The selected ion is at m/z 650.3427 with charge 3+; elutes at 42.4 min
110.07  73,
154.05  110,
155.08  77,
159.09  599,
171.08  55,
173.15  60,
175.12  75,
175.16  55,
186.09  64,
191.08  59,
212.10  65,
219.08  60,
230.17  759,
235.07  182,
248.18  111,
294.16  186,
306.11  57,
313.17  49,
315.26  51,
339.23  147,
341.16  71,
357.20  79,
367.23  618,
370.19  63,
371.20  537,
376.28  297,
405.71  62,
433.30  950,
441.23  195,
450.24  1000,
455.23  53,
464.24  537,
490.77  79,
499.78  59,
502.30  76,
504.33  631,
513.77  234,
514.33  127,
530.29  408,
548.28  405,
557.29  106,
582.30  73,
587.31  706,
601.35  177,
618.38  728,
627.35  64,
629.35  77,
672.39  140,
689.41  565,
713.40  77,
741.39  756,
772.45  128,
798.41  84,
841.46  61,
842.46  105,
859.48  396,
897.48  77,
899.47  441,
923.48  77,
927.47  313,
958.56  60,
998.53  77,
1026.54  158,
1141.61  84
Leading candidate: [TMT6plex]-HYGPGWVSM[Oxidation]ANAGK[TMT6plex] (firm, 99%)
Modified residues: a TMT 6/10/11-plex tag on the N-terminus, oxidation on M9 and a TMT 6/10/11-plex tag on K14; Mass error: +1.6 ppm; Intensity explained: 80%; Backbone bonds with an ion: 12 of 13; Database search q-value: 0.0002; Precursor neutral mass: 1948.006 Da; Order not fixed by the main ion series: P4-G5
Assigned peaks: 110.07 is imm H | 155.08 is int GP | 159.09 is imm W | 186.09 is int AN | 191.08 is int M[Oxidation]A-CO | 212.10 is int GPG | 219.08 is int M[Oxidation]A | 230.17 is tag ion | 235.07 is int SM[Oxidation] | 294.16 is b3^2 | 306.11 is int SM[Oxidation]A | 339.23 is a1 | 341.16 is int PGW | 367.23 is b1 | 371.20 is b5^2 | 376.28 is y1 | 433.30 is y2 | 455.23 is b6-H2O^2 | 464.24 is b6^2 | 502.30 is a2 | 504.33 is y3 | 513.77 is b7^2 | 530.29 is b2 | 548.28 is b8-H2O^2 | 557.29 is b8^2 | 587.31 is b3 | 601.35 is y4-NH3 | 618.38 is y4 | 672.39 is y5-NH3 | 689.41 is y5 | 713.40 is a5 | 741.39 is b5 | 772.45 is y6-CH4SO | 859.48 is y7-CH4SO | 899.47 is a6 | 923.48 is y7 | 927.47 is b6 | 1026.54 is b7

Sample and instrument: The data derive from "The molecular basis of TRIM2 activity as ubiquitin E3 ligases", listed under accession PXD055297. The study covers Homo sapiens and Mus musculus. The study identifies ubiquitination substrates of the E3 ligase TRIM2 with ubiquitin-specific proximity labelling and TMT proteomics in transfected HEK293-T cells, maps TMEM106B ubiquitination sites and interactors, and profiles the full proteome of wild type versus TRIM2/TRIM3 double knockout mouse stem cell-derived neurons. Sample details: method: TMT isobaric labelling, high pH reversed-phase fractionation, nanoLC-MS/MS DDA; fraction: fraction 3. Digested with trypsin. The technique used to fragment the peptides was HCD.